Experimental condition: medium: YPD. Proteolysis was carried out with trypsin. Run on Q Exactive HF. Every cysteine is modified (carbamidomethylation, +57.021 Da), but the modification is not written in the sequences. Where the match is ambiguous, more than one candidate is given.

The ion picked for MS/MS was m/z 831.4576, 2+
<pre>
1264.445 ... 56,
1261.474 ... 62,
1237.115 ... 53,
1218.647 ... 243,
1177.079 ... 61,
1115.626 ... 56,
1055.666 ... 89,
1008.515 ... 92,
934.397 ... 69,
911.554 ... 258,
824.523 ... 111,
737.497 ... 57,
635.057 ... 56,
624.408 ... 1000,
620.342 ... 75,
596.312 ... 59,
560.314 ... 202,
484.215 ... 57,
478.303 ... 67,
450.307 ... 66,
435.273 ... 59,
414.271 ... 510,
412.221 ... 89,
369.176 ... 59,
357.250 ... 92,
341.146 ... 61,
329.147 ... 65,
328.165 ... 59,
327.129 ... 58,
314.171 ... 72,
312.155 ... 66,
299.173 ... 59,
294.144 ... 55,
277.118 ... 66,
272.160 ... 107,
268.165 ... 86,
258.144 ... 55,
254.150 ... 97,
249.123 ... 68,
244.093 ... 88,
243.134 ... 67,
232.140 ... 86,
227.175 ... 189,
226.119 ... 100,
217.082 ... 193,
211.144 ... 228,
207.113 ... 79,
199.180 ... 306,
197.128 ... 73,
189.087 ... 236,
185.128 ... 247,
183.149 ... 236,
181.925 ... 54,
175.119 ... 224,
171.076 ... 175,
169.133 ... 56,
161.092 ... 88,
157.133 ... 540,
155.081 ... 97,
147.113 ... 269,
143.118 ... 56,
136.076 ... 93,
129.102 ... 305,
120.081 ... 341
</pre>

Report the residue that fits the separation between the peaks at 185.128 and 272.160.
For a gap of 87.032, the match is serine (S), with residue mass 87.032.

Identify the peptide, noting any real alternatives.
AISTGSSFSSLPLGPIK (near certain)

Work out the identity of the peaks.
147.113  y1
357.250  y3
414.271  y4
624.408  y6
737.497  y7
824.523  y8
911.554  y9
185.128  b2
272.160  b3
129.102  y1-18
254.150  b3-18
412.221  b5-18
157.133  a2
155.081  GP internal
161.092  ST-28 internal
171.076  ST-18 internal
183.149  LP-28 internal
189.087  ST internal
211.144  LP internal
268.165  PLG internal
478.303  PLGPI internal
120.081  F immonium

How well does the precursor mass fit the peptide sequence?
The error is -1.8 ppm, given a calculated m/z of 831.4591.

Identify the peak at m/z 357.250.
Peak at m/z 357.250, assigned y3: the last 3 residues (PIK), charge 1+.

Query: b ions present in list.
b2 and b3.

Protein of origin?
Clustered mitochondria protein 1 (CLU1, Q03690), residues 138 to 154.